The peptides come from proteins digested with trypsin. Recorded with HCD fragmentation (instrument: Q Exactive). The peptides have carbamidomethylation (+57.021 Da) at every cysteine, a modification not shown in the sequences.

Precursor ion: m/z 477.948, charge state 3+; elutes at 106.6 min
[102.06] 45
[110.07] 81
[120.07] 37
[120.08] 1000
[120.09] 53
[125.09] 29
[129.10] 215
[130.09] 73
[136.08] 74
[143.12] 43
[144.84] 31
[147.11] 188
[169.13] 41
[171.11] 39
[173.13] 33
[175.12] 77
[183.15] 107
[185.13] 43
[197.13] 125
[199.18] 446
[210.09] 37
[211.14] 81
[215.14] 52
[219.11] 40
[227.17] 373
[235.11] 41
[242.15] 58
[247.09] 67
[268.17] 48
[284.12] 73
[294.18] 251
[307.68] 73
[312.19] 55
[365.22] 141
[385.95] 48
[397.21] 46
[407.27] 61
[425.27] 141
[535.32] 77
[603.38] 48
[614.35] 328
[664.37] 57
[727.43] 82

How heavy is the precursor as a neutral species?
The expression (m/z − 1.00728) × 3 evaluates to 1430.822 Da.

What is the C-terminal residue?
Lysine [K].

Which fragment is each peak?
147.11: y1
294.18: y2
365.22: y3
535.32: y5
268.17: y5²⁺
664.37: y6
211.14: b2
425.27: b4
129.10: y1-H2O
130.09: y1-NH3
407.27: b4-H2O
183.15: a2
143.12: internal-GL-CO
169.13: internal-PV-CO
171.11: internal-GL
185.13: internal-LA
197.13: internal-PV
215.14: internal-LT
219.11: internal-AF
242.15: internal-GLA
312.19: internal-PLT
102.06: immonium E
120.08: immonium F

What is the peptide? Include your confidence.
1) LPLTPVFEGLAFK (confidence 99%)